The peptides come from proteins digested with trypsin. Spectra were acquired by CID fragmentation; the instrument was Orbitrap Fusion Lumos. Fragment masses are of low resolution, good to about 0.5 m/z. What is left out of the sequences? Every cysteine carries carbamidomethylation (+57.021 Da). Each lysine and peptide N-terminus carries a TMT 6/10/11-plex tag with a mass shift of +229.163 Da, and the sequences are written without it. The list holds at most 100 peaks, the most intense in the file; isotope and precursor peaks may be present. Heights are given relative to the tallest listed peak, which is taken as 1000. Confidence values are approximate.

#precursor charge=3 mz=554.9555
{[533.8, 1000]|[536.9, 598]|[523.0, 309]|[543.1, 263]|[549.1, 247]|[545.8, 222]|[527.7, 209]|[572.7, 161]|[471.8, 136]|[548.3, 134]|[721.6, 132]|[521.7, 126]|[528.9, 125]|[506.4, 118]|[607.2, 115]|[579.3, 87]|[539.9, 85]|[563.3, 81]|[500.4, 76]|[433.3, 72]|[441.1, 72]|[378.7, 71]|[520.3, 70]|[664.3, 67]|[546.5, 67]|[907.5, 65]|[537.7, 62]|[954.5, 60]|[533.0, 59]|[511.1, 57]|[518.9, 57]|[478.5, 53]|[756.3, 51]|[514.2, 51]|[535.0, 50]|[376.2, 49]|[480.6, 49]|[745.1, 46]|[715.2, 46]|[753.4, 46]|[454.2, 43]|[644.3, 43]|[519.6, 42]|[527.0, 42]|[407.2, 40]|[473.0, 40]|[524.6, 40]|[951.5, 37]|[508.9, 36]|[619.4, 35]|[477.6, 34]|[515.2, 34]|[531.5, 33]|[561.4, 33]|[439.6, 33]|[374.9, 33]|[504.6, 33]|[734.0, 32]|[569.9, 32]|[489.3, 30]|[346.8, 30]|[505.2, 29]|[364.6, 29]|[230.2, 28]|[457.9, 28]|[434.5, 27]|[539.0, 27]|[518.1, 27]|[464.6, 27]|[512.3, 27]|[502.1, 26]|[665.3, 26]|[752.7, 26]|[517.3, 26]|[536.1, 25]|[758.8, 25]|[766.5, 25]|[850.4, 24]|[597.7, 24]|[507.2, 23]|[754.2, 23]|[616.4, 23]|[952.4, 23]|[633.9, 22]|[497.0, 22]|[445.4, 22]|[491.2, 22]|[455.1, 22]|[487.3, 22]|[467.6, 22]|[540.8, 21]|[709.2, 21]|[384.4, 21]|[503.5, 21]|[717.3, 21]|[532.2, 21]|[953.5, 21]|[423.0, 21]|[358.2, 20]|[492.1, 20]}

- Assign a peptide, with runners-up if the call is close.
  1. M[Oxidation]ELHGEGGSSGK: 0.99

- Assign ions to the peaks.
  376.2 -> y1, 433.3 -> y2, 471.8 -> b6^2, 506.4 -> b2, 507.2 -> b2+i, 523.0 -> y9^2, 549.1 -> prec-18^3, 563.3 -> b9-18^2, 572.7 -> b9^2, 579.3 -> y10^2, 607.2 -> y4, 619.4 -> b3, 664.3 -> y5, 665.3 -> y5+i, 721.6 -> y6, 756.3 -> b4, 850.4 -> y7

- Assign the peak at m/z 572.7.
  The peak at m/z 572.7 belongs to b9^2, i.e. the first 9 residues (MELHGEGGS), charge 2+.